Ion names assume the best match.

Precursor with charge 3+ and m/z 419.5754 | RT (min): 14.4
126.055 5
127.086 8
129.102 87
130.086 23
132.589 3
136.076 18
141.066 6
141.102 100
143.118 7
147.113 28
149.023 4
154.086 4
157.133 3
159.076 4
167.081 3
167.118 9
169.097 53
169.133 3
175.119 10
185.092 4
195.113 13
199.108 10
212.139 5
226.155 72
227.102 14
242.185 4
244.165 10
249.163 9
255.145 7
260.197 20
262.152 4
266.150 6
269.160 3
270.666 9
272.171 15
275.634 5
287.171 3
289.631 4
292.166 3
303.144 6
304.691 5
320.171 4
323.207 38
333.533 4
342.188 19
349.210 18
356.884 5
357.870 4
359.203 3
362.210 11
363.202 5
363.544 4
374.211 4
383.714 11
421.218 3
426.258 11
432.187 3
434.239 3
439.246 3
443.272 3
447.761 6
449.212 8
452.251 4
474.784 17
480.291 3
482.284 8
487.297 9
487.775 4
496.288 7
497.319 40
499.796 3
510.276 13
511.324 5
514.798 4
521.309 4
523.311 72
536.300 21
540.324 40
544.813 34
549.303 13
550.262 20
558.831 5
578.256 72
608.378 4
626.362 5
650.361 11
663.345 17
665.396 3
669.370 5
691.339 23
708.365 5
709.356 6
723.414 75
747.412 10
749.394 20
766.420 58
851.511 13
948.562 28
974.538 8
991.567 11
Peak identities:
147.113 y1
244.165 y2
497.319 y4
249.163 y4^2
626.362 y5
723.414 y6
362.210 y6^2
851.511 y7
426.258 y7^2
948.562 y8
474.784 y8^2
523.311 y9^2
349.210 y9^3
558.831 y10^2
141.066 b1
129.102 y1-18
130.086 y1-17
226.155 y2-18
480.291 y4-17
514.798 y9-17^2
266.150 APP internal
323.207 PPK internal
452.251 PKPE internal
549.303 PPKPE internal
Leading candidate: (carb)-PAPPKPEPRPK
Posterior probability: 0.99
Elemental formula: C57H93N17O15
Theoretical neutral mass: 1255.7037 Da
Intensity explained: 40%
From protein: High mobility group nucleosome-binding domain-containing protein 4 (HMGN4, O00479)
Protein positions: 32-42
Species: Homo sapiens

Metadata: Organism of origin: Homo sapiens. Sample details: clinical group: histologically normal; time: adult; material: CD4+ T cells; extract: basic reversed-phase peptide fractionation; method: basic reversed-phase fractionation, LTQ Orbitrap Elite; fraction: 12. Protein cleavage by trypsin. Method used for fragmentation: HCD.